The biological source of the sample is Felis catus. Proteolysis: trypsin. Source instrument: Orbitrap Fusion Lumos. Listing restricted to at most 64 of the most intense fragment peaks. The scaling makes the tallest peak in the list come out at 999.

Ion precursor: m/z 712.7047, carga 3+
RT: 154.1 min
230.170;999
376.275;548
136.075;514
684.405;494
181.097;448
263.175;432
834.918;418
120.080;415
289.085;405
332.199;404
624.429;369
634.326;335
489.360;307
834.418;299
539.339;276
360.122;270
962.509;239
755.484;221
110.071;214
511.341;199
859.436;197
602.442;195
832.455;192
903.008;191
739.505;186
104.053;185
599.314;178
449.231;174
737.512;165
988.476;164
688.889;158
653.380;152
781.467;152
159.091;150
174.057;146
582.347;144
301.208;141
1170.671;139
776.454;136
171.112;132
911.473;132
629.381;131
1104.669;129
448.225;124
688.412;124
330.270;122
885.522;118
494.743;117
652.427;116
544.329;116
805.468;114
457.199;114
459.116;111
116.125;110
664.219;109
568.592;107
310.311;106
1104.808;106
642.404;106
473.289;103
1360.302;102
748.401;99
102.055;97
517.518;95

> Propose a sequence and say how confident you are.
- (ac)-MDALSEANGTFAFHLLK(tmt) [0.99]

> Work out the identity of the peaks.
376.275 = y1; 489.360 = y2; 602.442 = y3; 739.505 = y4; 1104.669 = y7; 688.889 = y10(2+); 832.455 = y13(2+); 174.057 = b1; 289.085 = b2; 360.122 = b3; 544.329 = y7-NH3(2+); 102.055 = immonium E; 104.053 = immonium M; 110.071 = immonium H; 120.080 = immonium F; 230.170 = intact tag